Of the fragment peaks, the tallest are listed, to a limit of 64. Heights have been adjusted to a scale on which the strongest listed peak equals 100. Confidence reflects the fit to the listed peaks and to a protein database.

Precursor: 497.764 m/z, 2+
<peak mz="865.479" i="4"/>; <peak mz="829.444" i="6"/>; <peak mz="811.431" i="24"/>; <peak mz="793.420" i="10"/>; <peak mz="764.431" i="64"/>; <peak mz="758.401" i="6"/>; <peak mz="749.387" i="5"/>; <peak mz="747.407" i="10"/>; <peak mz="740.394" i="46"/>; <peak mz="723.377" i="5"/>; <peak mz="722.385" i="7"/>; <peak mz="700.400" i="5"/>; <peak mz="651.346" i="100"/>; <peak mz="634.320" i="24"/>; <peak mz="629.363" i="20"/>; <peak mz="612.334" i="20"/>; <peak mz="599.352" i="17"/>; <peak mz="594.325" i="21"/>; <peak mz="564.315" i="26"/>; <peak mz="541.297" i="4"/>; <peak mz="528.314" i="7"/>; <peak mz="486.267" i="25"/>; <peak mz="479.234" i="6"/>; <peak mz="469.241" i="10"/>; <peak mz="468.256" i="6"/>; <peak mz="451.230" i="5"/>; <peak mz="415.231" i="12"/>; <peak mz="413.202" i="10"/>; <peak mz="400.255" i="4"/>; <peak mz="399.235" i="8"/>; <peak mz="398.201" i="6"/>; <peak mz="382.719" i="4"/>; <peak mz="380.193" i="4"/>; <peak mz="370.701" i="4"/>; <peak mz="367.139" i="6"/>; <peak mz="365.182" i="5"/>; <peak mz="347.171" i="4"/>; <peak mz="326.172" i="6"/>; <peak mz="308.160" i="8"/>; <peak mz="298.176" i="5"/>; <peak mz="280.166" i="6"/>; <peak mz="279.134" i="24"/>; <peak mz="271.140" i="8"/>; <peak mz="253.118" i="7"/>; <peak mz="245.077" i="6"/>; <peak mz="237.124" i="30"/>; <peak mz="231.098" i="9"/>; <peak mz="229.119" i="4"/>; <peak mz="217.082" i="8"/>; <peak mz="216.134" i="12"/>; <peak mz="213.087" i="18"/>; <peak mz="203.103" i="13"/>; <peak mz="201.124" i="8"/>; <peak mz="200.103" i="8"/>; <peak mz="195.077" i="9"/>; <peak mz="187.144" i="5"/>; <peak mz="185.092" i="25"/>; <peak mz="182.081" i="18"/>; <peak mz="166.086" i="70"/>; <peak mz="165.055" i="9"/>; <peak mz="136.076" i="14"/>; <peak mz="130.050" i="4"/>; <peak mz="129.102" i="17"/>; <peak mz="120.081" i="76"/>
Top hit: ETISKAQAF
Match probability: 99%
Monoisotopic mass: 993.5131 Da | Species: Homo sapiens | Order not fixed by the main ion series: K5-A6
Explained peaks:
* 166.086 = y1
* 237.124 = y2
* 365.182 = y3
* 564.315 = y5
* 651.346 = y6
* 764.431 = y7
* 382.719 = y7++
* 865.479 = y8
* 231.098 = b2
* 758.401 = b7
* 829.444 = b8
* 347.171 = y3-H2O
* 634.320 = y6-NH3
* 747.407 = y7-NH3
* 213.087 = b2-H2O
* 413.202 = b4-H2O
* 541.297 = b5-H2O
* 612.334 = b6-H2O
* 740.394 = b7-H2O
* 370.701 = b7-H2O++
* 811.431 = b8-H2O
* 203.103 = a2
* 200.103 = int(AQ)
* 201.124 = int(IS)
* 216.134 = int(SK)
* 271.140 = int(AQA)
* 399.235 = int(KAQA)
* 400.255 = int(ISKA)
* 415.231 = int(SKAQ)
* 120.081 = immonium F

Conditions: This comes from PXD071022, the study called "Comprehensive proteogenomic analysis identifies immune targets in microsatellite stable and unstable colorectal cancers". The sample is from Homo sapiens. Recorded for this sample: material: primary tumor tissue (large intestine); clinical group: colorectal adenocarcinoma; extract: HLA class I peptides (W6/32 immunoprecipitation). Digestion: none; peptides measured without protease treatment. MS/MS acquired on Orbitrap Ascend.